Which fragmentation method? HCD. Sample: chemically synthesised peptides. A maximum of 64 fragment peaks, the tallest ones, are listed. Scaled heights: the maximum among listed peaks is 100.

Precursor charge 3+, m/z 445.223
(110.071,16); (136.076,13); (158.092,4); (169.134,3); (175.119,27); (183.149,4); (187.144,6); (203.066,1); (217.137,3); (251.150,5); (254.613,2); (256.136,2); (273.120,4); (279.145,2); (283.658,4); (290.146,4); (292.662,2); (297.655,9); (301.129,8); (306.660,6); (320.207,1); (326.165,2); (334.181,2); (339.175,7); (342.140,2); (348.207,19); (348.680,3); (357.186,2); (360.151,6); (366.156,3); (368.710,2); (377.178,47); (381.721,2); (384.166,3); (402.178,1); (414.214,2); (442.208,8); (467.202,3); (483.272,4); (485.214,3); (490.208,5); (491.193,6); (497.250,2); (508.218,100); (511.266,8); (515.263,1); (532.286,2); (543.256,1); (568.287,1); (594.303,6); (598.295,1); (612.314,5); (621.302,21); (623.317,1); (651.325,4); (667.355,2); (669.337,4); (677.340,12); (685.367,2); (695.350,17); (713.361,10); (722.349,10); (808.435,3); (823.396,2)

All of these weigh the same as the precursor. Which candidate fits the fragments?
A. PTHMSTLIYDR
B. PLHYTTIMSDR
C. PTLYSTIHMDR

B, sequence PLHYTTIMSDR. b and y ions matched in the spectrum: 4 for A, 15 for B and 3 for C.

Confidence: almost certain
Ion assignments: 110.071 -> imm(H), 136.076 -> imm(Y), 158.092 -> y1-NH3, 175.119 -> y1, 183.149 -> a2, 203.066 -> int(SD), 251.150 -> int(LH), 254.613 -> y4^2, 256.136 -> b4^2, 273.120 -> y2-NH3, 290.146 -> y2, 297.655 -> b5-H2O^2, 301.129 -> int(HY), 306.660 -> b5^2, 320.207 -> a3, 348.207 -> b3, 357.186 -> b6^2, 360.151 -> y3-NH3, 377.178 -> y3, 384.166 -> int(HYT-H2O), 402.178 -> int(HYT), 414.214 -> int(LHY), 483.272 -> a4, 490.208 -> y4-H2O, 491.193 -> y4-NH3, 508.218 -> y4, 511.266 -> b4, 515.263 -> int(LHYT), 594.303 -> b5-H2O, 612.314 -> b5, 621.302 -> y5, 685.367 -> a6, 695.350 -> b6-H2O, 713.361 -> b6, 722.349 -> y6, 808.435 -> b7-H2O, 823.396 -> y7